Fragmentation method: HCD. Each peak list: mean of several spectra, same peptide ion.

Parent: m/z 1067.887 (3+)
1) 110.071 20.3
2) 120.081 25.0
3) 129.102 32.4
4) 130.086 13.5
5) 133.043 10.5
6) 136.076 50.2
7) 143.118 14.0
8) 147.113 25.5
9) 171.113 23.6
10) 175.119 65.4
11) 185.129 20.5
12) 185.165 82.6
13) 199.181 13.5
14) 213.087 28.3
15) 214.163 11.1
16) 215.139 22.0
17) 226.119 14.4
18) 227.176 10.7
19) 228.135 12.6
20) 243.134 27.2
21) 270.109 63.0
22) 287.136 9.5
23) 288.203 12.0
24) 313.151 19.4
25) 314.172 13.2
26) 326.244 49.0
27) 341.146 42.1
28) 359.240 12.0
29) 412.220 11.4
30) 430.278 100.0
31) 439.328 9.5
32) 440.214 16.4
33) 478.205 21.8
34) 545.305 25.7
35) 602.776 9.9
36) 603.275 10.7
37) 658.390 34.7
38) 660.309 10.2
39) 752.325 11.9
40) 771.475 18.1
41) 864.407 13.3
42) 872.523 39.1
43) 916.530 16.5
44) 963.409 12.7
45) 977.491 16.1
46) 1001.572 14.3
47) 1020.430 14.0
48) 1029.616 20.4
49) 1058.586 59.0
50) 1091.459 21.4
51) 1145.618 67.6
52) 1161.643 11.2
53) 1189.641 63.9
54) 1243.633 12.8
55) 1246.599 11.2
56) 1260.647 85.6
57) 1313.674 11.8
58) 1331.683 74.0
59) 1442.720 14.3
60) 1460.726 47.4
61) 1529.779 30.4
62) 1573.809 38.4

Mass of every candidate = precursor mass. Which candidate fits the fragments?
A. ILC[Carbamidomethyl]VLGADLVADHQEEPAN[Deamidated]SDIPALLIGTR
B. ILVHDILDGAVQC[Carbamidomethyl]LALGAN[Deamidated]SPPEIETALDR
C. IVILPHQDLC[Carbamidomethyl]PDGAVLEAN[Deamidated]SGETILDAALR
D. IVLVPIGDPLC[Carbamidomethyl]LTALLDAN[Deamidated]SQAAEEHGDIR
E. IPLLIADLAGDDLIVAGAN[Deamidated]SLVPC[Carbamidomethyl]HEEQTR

Option C, IVILPHQDLC[Carbamidomethyl]PDGAVLEAN[Deamidated]SGETILDAALR. How many b and y ions does each candidate match? 2 for A, 3 for B, 21 for C, 3 for D and 1 for E.

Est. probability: 0.99
Labelled peaks: y4 at 430.278 | y12 at 1260.647 | a2 at 185.165 | y13 at 1331.683 | y11 at 1145.618 | y1 at 175.119 | b10 at 1189.641 | int. PDG at 270.109 | y10 at 1058.586 | b3 at 326.244 | y14 at 1460.726 | int. PDGA at 341.146 | y8 at 872.523 | y15 at 1573.809 | y6 at 658.390 | b14 at 1529.779 | int. PD at 213.087 | int. LE at 243.134 | y5 at 545.305 | int. AV at 171.113 | int. TI at 215.139 | int. PHQD at 478.205 | int. AL at 185.129 | b9 at 1029.616 | immonium H at 110.071 | y7 at 771.475 | b8 at 916.530 | int. PDGAV at 440.214 | y14-H2O at 1442.720 | y9 at 1001.572 | int. AV-CO at 143.118 | int. IL-CO at 199.181 | int. LEA at 314.172 | int. GAV at 228.135 | y3 at 359.240 | y2 at 288.203 | y13-H2O at 1313.674 | a10 at 1161.643 | int. IL at 227.176 | immonium C(cam) at 133.043 | b4 at 439.328